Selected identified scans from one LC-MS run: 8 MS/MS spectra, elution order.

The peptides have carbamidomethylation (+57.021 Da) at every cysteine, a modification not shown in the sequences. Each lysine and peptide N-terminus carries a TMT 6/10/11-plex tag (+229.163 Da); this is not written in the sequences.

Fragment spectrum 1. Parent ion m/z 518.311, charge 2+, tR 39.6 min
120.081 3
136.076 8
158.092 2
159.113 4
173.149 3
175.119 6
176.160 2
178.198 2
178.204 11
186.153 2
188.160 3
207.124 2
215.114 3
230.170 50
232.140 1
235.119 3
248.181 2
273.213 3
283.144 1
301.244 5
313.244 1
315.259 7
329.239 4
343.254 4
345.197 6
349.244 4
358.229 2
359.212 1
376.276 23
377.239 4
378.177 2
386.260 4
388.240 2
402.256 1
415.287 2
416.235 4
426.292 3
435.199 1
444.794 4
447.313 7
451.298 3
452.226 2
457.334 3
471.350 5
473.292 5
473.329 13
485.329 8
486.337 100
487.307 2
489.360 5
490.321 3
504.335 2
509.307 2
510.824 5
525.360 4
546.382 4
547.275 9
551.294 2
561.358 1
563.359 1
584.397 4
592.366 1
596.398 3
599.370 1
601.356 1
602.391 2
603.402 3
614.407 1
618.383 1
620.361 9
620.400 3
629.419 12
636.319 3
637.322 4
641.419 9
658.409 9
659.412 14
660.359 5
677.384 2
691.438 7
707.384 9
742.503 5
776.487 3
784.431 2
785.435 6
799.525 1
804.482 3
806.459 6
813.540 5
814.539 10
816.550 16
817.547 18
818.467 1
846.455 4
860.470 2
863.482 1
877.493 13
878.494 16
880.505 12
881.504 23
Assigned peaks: tag ion 230.17, y7 707.38, b5 641.42, b3 485.33, Y immonium 136.08, y1 175.12, a1 301.24, b2 386.26, b1 329.24, b4 584.40, a3 457.33, b6 804.48, a6 776.49, y2-NH3 215.11, y1-NH3 158.09, parent-H2O++ 509.31, y4 452.23, y5 551.29, y3-NH3 378.18, y4-NH3 435.20, y2 232.14
Top hit: VGVVGYGR
Probability: 0.90

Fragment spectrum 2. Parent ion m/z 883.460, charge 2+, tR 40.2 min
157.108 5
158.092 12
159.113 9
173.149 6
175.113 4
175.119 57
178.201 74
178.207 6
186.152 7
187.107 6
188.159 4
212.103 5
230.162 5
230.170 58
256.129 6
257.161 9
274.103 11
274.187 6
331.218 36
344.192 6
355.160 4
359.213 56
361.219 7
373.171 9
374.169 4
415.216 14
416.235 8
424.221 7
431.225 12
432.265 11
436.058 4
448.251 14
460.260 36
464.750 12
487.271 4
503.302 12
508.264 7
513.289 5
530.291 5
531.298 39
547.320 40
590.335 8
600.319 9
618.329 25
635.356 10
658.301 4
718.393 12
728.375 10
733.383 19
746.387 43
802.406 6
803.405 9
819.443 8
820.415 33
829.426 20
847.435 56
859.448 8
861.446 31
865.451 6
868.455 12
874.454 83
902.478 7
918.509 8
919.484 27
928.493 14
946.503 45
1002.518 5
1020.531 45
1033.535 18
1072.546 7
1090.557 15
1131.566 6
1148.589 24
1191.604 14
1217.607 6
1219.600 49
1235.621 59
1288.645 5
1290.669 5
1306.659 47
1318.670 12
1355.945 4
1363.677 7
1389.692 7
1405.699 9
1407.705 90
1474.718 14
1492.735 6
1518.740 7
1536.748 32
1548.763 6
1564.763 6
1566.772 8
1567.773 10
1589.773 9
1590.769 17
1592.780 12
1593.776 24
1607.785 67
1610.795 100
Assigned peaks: y14 1407.71, parent-H2O++ 874.45, y12 1235.62, tag ion 230.17, y1 175.12, b1 359.21, b6 847.44, b10 1219.60, y13 1306.66, y10 1020.53, b7 946.50, b5 746.39, y5 547.32, b3 531.30, a1 331.22, b2 460.26, y8 820.42, y9 919.48, b4 618.33, y11 1148.59, b6-H2O 829.43, y7 733.38, b8 1033.54, b9 1090.56, b7-H2O 928.49, b13-H2O 1474.72, a10 1191.60, y4 448.25, a5 718.39, a3 503.30, b11 1318.67, y4-NH3 431.23, y1-NH3 158.09, a2 432.27, int. SGE 274.10, b5-H2O 728.38, int. VS-CO 159.11, y2-NH3 257.16, b4-H2O 600.32, b12 1405.70, int. VSGE 373.17, a7 918.51, a4 590.34, a6 819.44, y3 361.22, y14-H2O 1389.69, b9-H2O 1072.55, y12-H2O 1217.61, y8-H2O 802.41, y3-NH3 344.19, int. VS 187.11, y2 274.19, y11-NH3 1131.57, b13 1492.74, y1-H2O 157.11, y5-NH3 530.29, y13-H2O 1288.65, b3-H2O 513.29, y10-H2O 1002.52, a11 1290.67
Top hit: ETASQTVSGEVSSVR
Probability: 0.99

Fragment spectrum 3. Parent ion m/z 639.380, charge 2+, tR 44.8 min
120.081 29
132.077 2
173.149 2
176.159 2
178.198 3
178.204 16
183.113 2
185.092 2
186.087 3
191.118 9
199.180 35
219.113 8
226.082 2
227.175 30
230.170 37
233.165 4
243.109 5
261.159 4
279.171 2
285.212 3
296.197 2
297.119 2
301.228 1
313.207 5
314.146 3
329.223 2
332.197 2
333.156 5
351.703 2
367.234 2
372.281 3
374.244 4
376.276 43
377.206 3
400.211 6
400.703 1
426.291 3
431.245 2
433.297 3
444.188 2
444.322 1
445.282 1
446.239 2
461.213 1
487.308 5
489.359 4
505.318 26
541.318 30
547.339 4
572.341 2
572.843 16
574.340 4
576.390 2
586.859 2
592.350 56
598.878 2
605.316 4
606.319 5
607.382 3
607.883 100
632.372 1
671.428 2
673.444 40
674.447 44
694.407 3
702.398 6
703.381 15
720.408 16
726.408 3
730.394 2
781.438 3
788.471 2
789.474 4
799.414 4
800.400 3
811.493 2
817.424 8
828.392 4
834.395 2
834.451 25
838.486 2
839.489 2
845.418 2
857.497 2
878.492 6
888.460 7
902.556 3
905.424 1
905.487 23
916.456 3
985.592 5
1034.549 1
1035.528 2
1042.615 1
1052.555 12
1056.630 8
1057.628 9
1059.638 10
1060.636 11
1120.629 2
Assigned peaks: y1 376.28, y4 673.44, tag ion 230.17, b3-CH4SO 541.32, b3 605.32, y2 489.36, b1 377.21, parent-CH4SO++ 607.38, b2-CH4SO 426.29, y3 576.39, b6-CH4SO 838.49, y5 788.47
Top hit: M(+15.99)LDPSIK
Probability: 0.90

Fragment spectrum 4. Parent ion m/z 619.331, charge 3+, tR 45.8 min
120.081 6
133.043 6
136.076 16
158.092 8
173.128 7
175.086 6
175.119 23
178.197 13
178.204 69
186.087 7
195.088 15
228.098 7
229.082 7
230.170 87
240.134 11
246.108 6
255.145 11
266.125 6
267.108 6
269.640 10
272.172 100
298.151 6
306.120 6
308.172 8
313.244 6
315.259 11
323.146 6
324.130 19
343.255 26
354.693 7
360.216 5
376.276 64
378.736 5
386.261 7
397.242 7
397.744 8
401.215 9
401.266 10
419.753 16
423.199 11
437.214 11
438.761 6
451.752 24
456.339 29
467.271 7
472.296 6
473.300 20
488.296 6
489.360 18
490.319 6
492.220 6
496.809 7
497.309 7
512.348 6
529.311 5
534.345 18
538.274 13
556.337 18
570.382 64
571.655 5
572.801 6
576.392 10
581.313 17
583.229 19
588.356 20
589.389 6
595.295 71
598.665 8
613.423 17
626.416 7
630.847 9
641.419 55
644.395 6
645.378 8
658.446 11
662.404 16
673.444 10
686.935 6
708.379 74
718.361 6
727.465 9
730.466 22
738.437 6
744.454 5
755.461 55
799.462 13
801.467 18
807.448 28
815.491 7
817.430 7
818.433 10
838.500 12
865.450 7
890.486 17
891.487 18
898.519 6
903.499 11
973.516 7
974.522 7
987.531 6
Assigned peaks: y2 272.17, tag ion 230.17, y6 708.38, y5 595.30, b3 570.38, b4 641.42, b5 755.46, b2 456.34, y7 807.45, b1 343.26, y1 175.12, int. GHE 324.13, y8-CH4SO iso1 891.49, y8-CH4SO 890.49, a4 613.42, y4 538.27, b6-CH4SO 838.50, y2-NH3 255.15, int. LGHE 437.21, a1 315.26, y4++ 269.64, y3 401.22, a5 727.47, int. LGH 308.17, y1-NH3 158.09, y6++ 354.69, int. GHE-H2O 306.12, y5++ 298.15, b5-NH3 738.44
Top hit: LINANM(+15.99)M(+15.99)VLGHEPR
Probability: 0.99

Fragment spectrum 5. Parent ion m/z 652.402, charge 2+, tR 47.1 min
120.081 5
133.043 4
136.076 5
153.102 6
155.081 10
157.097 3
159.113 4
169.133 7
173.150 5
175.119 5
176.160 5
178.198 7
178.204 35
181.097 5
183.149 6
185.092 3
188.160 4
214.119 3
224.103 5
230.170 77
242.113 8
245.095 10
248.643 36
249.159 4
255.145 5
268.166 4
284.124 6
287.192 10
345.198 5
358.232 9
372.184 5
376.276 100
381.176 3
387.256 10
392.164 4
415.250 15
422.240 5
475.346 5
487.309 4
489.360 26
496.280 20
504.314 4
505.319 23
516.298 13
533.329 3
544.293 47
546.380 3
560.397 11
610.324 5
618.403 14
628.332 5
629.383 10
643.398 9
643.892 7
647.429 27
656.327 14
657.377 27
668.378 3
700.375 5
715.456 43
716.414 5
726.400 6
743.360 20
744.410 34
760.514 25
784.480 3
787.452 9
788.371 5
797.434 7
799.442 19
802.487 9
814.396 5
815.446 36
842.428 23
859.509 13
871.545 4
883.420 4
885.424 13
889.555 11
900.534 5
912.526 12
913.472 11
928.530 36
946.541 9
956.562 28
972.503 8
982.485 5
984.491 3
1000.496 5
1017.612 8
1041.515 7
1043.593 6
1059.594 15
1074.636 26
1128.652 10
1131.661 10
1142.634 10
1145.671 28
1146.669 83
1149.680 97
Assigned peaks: y1 376.28, tag ion 230.17, b3 544.29, b7 928.53, b6 815.45, b5 744.41, y4 647.43, b4 657.38, y2 489.36, y5 760.51, b2 415.25, a3 516.30, y3 560.40, y6 889.56, b1 287.19, a4 629.38, a2 387.26, a6 787.45, parent-H2O++ 643.40, y7 1017.61, parent-NH3++ 643.89, b6-H2O 797.43, b5-H2O 726.40, a5 716.41, a7 900.53, y6-H2O 871.55
Top hit: GQELSALK
Probability: 0.99

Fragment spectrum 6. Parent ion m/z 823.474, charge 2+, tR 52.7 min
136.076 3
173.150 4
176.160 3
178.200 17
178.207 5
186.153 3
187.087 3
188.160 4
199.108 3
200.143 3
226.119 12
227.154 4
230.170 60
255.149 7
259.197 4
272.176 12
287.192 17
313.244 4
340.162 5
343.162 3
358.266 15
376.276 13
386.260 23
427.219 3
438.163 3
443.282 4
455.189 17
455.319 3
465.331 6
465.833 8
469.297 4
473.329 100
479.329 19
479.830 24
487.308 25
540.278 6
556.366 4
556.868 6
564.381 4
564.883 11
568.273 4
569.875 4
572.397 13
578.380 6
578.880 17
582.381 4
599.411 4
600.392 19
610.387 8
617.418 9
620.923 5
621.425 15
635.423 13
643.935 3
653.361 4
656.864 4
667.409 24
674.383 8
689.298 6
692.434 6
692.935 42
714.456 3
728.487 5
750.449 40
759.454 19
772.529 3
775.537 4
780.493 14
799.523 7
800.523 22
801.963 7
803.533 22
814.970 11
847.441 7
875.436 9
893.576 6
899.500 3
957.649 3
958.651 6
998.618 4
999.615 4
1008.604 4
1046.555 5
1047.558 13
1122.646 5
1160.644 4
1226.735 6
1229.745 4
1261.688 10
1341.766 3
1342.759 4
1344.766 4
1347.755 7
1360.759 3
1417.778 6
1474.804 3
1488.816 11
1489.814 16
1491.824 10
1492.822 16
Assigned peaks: tag ion 230.17, b3 487.31, b2 386.26, b5++ 479.33, b4 600.39, b1 287.19, a2 358.27, a4 572.40, b7++ 578.38, y6 689.30, b9++ 692.43, y7 1046.56, b4-H2O 582.38, a1 259.20, b3-H2O 469.30, b5 957.65
Top hit: GVTIKPTIDDE
Probability: 0.99

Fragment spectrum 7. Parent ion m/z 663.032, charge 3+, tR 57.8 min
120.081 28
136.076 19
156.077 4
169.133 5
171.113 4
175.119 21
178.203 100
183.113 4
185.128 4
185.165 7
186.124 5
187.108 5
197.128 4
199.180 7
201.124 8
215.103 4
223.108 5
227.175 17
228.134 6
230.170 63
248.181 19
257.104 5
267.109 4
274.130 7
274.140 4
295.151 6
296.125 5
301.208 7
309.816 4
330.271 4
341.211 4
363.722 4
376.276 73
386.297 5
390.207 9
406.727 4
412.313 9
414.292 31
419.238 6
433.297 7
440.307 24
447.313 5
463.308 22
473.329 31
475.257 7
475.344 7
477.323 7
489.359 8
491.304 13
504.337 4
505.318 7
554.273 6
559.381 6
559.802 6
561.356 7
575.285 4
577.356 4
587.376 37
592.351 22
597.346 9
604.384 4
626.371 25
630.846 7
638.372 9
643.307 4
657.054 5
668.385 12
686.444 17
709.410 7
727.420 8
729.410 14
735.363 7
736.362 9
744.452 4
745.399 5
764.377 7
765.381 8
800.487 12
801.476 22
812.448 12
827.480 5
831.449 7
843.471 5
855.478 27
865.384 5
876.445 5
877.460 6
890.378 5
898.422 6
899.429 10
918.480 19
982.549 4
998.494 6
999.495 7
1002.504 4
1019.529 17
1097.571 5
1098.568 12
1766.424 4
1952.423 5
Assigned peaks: tag ion 230.17, b2 414.29, b6 855.48, b4 626.37, y1 175.12, y8 918.48, Y immonium 136.08, y9 1019.53, y6 668.39, y5 597.35, b5 727.42, b5-H2O 709.41, y7 831.45, b1 301.21, y2-NH3 295.15, a6 827.48, a2 386.30, y9-NH3 1002.50
Top hit: ALPDTQITSYAATLHR
Probability: 0.99

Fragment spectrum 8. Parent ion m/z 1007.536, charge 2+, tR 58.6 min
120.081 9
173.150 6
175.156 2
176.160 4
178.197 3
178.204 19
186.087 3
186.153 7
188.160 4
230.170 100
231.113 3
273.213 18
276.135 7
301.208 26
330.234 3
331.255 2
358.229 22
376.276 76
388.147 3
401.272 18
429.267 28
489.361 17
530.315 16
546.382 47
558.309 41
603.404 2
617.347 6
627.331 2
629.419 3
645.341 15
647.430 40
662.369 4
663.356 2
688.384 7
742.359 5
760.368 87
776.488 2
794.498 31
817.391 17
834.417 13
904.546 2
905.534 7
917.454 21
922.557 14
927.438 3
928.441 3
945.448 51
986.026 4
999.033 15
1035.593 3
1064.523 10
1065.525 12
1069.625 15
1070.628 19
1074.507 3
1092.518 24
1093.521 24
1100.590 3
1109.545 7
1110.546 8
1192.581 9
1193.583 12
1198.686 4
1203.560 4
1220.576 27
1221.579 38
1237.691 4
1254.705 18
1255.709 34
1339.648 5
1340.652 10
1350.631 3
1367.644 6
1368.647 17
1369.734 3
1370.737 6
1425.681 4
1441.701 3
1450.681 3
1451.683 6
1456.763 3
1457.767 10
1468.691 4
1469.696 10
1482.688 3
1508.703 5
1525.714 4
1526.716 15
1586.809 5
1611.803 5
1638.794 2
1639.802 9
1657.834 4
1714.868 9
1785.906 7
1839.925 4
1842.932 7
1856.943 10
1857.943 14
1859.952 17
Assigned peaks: tag ion 230.17, b6 760.37, y1 376.28, b8 945.45, y3 546.38, b4 558.31, y4 647.43, b10 iso1 1221.58, y5 794.50, b3 429.27, b10 1220.58, b1 301.21, b9 iso1 1093.52, b9 1092.52, b2 358.23, a8 917.45, y7 iso1 1070.63, a1 273.21, a3 401.27, y9 1254.71, y2 489.36, b7 817.39, a4 530.32, parent-NH3++ 999.03, y7 1069.63, b5 645.34, y6 922.56, a10 iso1 1193.58, a9 iso1 1065.53, a9 1064.52, F immonium 120.08, a10 1192.58, int. QF 276.14, y6-NH3 905.53, a5 617.35, b11 1367.64, b6-H2O 742.36, a11 1339.65, b13 1525.71, b10-NH3 1203.56, b12 1468.69, y9-NH3 1237.69, y11 1456.76, y10 1369.73, y4-H2O 629.42, a2 330.23, b8-H2O iso1 928.44, b9-H2O 1074.51, b8-H2O 927.44, int. GQ 186.09, int. SDGQ 388.15, b12-H2O 1450.68, b5-H2O 627.33, y6-H2O 904.55, y5-H2O 776.49, b14 1638.79
Top hit: AGAESDGQFQFTGIK
Probability: 0.99

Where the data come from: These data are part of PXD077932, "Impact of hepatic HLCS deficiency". Source species: Mus musculus. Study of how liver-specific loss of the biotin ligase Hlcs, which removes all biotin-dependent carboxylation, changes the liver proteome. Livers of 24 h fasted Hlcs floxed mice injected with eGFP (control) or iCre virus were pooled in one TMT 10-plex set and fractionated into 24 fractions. Experimental condition: run type: fraction series; material: liver; genotype: Hlcs floxed; time: 24 h fasted; tmt mix: eGFP-injected control and iCre-injected Hlcs liver knockout; fraction: 4. The enzyme used for digestion was trypsin. Instrument = Orbitrap Fusion Lumos; fragmentation = HCD.